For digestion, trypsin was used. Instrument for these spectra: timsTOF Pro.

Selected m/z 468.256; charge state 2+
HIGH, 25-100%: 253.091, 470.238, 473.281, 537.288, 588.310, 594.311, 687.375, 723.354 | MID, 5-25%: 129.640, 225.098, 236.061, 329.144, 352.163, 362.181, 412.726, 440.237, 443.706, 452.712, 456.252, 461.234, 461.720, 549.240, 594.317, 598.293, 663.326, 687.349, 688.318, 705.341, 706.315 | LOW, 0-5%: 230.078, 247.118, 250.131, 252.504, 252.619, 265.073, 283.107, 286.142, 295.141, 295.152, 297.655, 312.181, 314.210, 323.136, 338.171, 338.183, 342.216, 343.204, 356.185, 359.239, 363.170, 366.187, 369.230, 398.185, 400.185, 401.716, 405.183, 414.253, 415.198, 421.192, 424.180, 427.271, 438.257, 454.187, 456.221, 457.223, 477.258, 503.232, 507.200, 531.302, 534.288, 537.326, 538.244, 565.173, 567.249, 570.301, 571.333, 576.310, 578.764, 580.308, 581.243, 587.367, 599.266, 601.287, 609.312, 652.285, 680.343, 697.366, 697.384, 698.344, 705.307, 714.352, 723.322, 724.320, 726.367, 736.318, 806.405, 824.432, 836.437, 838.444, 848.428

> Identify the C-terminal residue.
Arginine (R)

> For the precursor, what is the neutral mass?
Multiplying (m/z − 1.00728) by 2 gives a neutral mass of 934.497 Da.

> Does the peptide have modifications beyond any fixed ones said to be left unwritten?
No, none to report.

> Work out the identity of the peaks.
295.152: y(2)-NH3
312.181: y(2)
314.210: a(3)
362.181: y(7)²⁺
366.187: y(3)-NH3
440.237: y(4)
537.288: y(5)
594.311: y(6)
705.341: y(7)-H2O
723.354: y(7)
836.437: y(8)

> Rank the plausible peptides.
VIEGPGAHR
Match confidence: almost certain, 99%

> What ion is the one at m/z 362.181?
m/z 362.181, ion y(7)²⁺, the last 7 residues (EGPGAHR), charge 2+.

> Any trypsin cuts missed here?
No site was missed.

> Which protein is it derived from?
Molybdenum cofactor sulfurase related protein (CCNA_00915, A0A0H3C6N0), residues 124 to 132.

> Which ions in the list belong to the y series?
y2, y4, y5, y6, y7 and y8.